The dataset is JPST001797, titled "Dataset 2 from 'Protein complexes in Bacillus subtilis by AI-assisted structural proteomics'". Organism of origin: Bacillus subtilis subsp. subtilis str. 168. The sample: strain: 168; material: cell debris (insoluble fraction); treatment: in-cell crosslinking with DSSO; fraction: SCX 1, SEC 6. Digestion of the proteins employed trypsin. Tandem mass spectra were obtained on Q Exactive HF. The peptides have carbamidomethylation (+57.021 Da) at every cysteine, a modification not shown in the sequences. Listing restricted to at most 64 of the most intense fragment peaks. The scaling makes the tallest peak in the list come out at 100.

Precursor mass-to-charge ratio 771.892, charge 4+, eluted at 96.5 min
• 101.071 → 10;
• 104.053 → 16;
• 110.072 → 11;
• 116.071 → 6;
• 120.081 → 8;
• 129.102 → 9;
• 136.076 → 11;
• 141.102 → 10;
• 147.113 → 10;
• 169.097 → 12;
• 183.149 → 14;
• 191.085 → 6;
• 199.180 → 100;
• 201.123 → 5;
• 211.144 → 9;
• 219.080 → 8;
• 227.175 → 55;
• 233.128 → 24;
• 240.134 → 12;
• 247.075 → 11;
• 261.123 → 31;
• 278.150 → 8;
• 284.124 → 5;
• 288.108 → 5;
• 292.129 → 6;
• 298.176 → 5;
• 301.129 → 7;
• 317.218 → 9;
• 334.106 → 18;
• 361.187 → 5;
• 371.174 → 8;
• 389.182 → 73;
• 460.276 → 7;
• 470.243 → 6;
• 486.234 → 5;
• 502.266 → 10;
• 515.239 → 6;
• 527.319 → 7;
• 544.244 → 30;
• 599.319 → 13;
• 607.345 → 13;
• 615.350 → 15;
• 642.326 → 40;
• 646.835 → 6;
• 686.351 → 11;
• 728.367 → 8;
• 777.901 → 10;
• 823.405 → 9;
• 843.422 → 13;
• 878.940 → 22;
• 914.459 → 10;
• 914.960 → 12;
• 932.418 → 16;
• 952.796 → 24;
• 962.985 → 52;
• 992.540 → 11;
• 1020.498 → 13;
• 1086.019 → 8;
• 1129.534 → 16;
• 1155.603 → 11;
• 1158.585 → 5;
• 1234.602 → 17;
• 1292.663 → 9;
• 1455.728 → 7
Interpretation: IIPYQPLSMDPAAM(ox)VYHYGQTVFEGLK
ID confidence: 50%
Close rivals: IIPYQPLSM(ox)DPAAMVYHYGQTVFEGLK 5%; none of these 45%
Localization is not certain.
Labelled peaks (top candidate):
101.071	immonium Q
104.053	immonium M
110.072	immonium H
120.081	immonium F
129.102	y1-H2O
136.076	immonium Y
147.113	y1
199.180	a2
227.175	b2
240.134	int. PAA
284.124	int. DPA
298.176	int. PLS
317.218	y3
334.106	int. SMD
389.182	int. PYQ
486.234	int. PYQP
502.266	int. IPYQ
544.244	int. PLSMD
599.319	int. PYQPL
615.350	b5
686.351	int. PYQPLS
1158.585	b10